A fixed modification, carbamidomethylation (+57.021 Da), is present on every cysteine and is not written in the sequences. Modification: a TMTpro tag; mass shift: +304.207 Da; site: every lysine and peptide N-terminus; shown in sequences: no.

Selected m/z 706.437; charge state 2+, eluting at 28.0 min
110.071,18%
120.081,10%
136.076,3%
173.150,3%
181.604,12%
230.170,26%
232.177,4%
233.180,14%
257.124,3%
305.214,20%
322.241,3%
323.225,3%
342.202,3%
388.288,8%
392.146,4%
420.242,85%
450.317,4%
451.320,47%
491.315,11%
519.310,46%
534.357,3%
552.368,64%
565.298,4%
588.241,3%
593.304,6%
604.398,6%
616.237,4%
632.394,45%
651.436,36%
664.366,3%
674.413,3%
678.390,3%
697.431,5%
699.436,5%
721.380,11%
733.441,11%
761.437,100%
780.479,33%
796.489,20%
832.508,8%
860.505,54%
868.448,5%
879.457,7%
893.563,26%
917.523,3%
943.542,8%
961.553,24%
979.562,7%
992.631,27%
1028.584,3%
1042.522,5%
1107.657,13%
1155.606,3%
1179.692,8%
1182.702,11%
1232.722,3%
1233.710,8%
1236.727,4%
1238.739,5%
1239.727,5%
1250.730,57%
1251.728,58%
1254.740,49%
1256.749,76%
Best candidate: DVLEVTK
Confidence in the match: 99%
Intensity explained: 57%; Cleavages seen: 6 of 6; Termini: one end was not made by the enzyme; Order not shown by the fragments: none
Identified fragments: 305.214 tag ion, 342.202 int(VLE), 420.242 b1+, 451.320 y1+, 491.315 a2+, 519.310 b2+, 534.357 y2-H2O+, 552.368 y2+, 604.398 a3+, 632.394 b3+, 651.436 y3+, 697.431 p-H2O++, 733.441 a4+, 761.437 b4+, 780.479 y4+, 832.508 a5+, 860.505 b5+, 893.563 y5+, 943.542 b6-H2O+, 961.553 b6+, 992.631 y6+

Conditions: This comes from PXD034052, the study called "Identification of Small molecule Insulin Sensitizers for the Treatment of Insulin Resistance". The sample was prepared from Mus musculus. The sample: multiplex: pooled TMTpro-16plex channels of mixed experimental conditions. The proteins were cleaved with trypsin. Spectra were recorded on Orbitrap Eclipse using HCD fragmentation.